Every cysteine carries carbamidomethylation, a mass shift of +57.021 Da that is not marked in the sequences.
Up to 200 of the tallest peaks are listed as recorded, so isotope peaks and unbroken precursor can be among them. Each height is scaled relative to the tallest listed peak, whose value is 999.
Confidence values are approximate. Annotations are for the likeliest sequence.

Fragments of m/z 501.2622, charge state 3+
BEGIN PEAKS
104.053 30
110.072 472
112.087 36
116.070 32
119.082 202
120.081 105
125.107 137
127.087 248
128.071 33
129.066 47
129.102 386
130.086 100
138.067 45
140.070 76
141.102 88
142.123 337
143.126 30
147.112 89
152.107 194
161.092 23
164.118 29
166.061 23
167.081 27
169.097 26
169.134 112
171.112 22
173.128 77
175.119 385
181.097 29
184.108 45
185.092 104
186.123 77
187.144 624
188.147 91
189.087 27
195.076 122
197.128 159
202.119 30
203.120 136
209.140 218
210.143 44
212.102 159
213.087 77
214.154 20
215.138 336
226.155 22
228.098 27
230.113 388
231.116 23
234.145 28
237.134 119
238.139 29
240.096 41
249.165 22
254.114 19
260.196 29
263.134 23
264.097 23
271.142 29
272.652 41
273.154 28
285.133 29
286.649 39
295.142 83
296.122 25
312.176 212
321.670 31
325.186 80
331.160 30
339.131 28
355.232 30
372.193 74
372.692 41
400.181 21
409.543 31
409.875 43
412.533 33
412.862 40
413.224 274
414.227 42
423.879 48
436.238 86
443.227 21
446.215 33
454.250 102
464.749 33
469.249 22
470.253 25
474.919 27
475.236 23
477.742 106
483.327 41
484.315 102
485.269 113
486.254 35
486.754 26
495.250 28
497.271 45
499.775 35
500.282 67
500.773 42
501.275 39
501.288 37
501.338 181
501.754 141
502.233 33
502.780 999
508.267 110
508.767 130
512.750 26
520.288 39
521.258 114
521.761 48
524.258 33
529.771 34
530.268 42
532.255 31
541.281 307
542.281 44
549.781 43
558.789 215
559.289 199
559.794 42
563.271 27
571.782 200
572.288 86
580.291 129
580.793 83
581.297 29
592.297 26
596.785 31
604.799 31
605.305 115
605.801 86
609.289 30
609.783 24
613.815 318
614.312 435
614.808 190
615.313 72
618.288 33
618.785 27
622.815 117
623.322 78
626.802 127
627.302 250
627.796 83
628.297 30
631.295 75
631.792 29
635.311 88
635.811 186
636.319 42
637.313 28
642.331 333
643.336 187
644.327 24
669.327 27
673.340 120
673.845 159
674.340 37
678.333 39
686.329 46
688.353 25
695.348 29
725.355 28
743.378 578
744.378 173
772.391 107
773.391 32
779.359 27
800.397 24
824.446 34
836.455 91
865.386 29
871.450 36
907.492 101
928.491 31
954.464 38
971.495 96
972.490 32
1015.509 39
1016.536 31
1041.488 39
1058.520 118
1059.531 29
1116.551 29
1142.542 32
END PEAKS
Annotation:
y1+ +R: 175.119
y2+ +H: 312.176
y3+ +T: 413.224
y4+ +Q: 541.281
y4++: 271.142
y5+ +T: 642.331
y5++: 321.670
y6+ +T: 743.378
y6++: 372.193
y7++ +K: 436.238
y8+ +G: 928.491
y8++: 464.749
y9++ +S: 508.267
y10++ +T: 558.789
y11++ +Q: 622.815
y12++ +T: 673.340
b6+: 631.295
y4-NH3+: 524.258
y6-H2O+: 725.355
y10-H2O++: 549.781
y11-H2O++: 613.815
y11-NH3++: 614.312
a1+: 129.102
parent-H2O+++: 495.250
int(SGK): 273.154
int(TQT): 331.160
imm H: 110.072
imm R-NH3: 112.087
y6++ iso1: 372.692
y3+ iso1: 414.227
y9++ iso1: 508.767
y4+ iso1: 542.281
y10++ iso1: 559.289
y10++ iso2: 559.794
y11-NH3++ iso1: 614.808
y11-NH3++ iso2: 615.313
y11++ iso1: 623.322
y5+ iso1: 643.336
y12++ iso1: 673.845
y6+ iso1: 744.378
Assignment: (carb)-LTQTSGKTTQTHR
Probability correct: 99%
Also possible: none
Mods: carbamylation on the N-terminus
Formula: C60H104N22O23
Error: +0.2 ppm
Explained intensity: 35%
Cleavages seen: 12 of 12
Protein match: Proliferation marker protein Ki-67 (MKI67, P46013)
Species: Homo sapiens
Neutral mass: 1500.765 Da
Order not shown by the fragments: none

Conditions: The analysed material came from Homo sapiens. Sample details: strain: LoVo. Protease: trypsin. The experiment used HCD for fragmentation.